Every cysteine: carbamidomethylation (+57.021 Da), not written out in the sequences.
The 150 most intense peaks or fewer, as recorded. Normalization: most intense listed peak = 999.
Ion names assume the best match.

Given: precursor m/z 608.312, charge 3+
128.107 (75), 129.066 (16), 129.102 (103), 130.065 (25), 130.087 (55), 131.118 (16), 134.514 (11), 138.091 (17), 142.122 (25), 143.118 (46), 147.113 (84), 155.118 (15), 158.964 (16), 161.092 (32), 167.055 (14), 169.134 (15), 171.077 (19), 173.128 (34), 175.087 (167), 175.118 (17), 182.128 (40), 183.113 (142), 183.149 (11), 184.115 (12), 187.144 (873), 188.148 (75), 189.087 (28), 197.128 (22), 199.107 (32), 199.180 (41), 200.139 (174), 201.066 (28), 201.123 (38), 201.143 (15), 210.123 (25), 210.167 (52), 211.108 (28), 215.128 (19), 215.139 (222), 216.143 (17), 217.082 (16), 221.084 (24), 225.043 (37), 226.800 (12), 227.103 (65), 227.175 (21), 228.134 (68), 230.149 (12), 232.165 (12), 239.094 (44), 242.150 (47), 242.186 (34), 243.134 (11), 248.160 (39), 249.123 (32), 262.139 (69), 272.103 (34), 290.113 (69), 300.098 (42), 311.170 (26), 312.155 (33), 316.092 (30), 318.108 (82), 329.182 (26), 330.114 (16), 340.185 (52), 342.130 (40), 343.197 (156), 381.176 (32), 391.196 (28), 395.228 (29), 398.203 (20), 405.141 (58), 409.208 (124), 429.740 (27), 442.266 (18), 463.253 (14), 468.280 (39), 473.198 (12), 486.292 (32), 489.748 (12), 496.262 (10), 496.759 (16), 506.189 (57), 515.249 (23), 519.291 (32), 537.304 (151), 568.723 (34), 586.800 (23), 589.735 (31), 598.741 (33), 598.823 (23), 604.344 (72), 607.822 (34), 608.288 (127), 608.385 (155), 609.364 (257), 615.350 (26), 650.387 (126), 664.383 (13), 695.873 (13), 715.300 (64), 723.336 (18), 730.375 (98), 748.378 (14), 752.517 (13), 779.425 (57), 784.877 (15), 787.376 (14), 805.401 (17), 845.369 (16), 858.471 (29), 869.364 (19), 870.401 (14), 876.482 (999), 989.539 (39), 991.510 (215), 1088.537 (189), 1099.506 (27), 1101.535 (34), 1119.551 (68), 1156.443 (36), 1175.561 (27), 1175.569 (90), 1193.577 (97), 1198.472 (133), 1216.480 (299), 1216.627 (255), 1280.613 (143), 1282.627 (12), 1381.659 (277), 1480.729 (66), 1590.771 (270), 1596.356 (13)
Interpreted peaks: y1 at 147.113, y2 at 262.139, y3 at 409.208, y4 at 537.304, y5 at 650.387, y6 at 779.425, y7 at 876.482, y8 at 991.510, y8²⁺ at 496.262, y9 at 1193.577, y10 at 1280.613, y11 at 1381.659, y12 at 1480.729, b2 at 215.139, b3 at 343.197, b4 at 442.266, y1-H2O at 129.102, y1-NH3 at 130.087, y3-H2O at 391.196, y4-H2O at 519.291, y7-H2O at 858.471, y7-H2O²⁺ at 429.740, y9-H2O at 1175.569, y13-H2O at 1590.771, b2-H2O at 197.128, a2 at 187.144, internal-TS-CO at 161.092, internal-TS-H2O at 171.077, internal-VT-CO at 173.128, internal-VT-H2O at 183.113, internal-TS at 189.087, internal-PE-CO at 199.107, internal-QV-CO at 200.139, internal-VT at 201.123, internal-PE at 227.103, internal-QV at 228.134, internal-LQ at 242.150, internal-IK at 242.186, internal-EI at 243.134, internal-SW[Oxidation]-H2O at 272.103, internal-SW[Oxidation] at 290.113, internal-QVT-H2O at 311.170, internal-W[Oxidation]D at 318.108, internal-QVT at 329.182, internal-PEI at 340.185, internal-DPE at 342.130, internal-SW[Oxidation]D at 405.141, internal-PEIK at 468.280, internal-TSW[Oxidation]D at 506.189, internal-PEIKF at 615.350, internal-PEIKFD at 730.375, internal-VT-H2O+i at 184.115, a2+i at 188.148, internal-QV-CO+i at 201.143, b2+i at 216.143
Proposed peptide: TLQVTSW[Oxidation]DPEIKFDK (prob. 0.90)
Molecular formula: C83H127N19O27
Monoisotopic mass: 1821.9149 Da
Intensity explained: 63%
Cleavages seen: 13 of 14
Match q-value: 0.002
Source protein: Putative Surface associated S-layer protein (NCAV_0187, A0A2K5AP30)
Species: Candidatus Nitrosocaldus
Residues the ladder does not order: T1-L2

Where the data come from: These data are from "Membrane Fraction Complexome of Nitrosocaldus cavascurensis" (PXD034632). Material from Candidatus Nitrosocaldus cavascurensis was analysed. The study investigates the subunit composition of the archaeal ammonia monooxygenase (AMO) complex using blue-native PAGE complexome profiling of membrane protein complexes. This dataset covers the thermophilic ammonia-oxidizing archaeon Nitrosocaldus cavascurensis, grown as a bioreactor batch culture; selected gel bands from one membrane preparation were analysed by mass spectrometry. Conditions of this sample: material: cell membrane fraction; medium: freshwater medium with 1 mM ammonium chloride and 1 mM pyruvate; setting: bioreactor batch culture at 68 °C, pH 7.0; extract: n-dodecyl-beta-D-maltoside solubilized membrane proteins, blue-native PAGE gel bands. Enzyme used for proteolysis: trypsin. Acquisition instrument: Q Exactive HF. Fragment peaks have been charge-reduced to 1+ wherever their charge could be determined.